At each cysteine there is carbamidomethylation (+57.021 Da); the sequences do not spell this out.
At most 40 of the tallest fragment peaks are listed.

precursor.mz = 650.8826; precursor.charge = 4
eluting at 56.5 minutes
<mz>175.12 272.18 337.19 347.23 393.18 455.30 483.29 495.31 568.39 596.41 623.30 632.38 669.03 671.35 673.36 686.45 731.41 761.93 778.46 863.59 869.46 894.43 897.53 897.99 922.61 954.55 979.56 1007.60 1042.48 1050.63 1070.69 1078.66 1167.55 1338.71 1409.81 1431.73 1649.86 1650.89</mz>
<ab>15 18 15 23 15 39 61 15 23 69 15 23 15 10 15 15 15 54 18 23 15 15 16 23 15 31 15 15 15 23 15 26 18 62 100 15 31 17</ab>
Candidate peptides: {"RINVLPLGSGAIAGNPLGVDRELLR": "fairly high"}
Modified residues: none
Formula: C114H198N36O33
Calculated monoisotopic mass: 2599.4922 Da
Share of listed intensity explained: 47%
Bond coverage: 10 of 24
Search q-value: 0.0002
Protein: Argininosuccinate lyase (Asl, Q91YI0)
Protein positions: 193-217
Taxon: Mus musculus
Precursor neutral mass: 2599.501 Da
Peak assignments: y1 175.12, b6 2+ 347.23, a4 455.30, b4 483.29, y20 3+ 669.03, y14 2+ 761.93, y18 2+ 897.99, y19 2+ 954.55, b10 1007.60, y12 1338.71, y13 1409.81, y16 1650.89

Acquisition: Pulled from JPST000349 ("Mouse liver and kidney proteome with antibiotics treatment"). The biological material was derived from Mus musculus. The study asks how dysbiosis (altered gut flora, for example after antibiotic treatment) changes protein levels in mouse liver and kidney, focusing on drug-metabolizing enzymes and transporters relevant to pharmacokinetics. Conditions of this sample: material: liver. The sample was digested using trypsin. Instrument: TripleTOF 5600.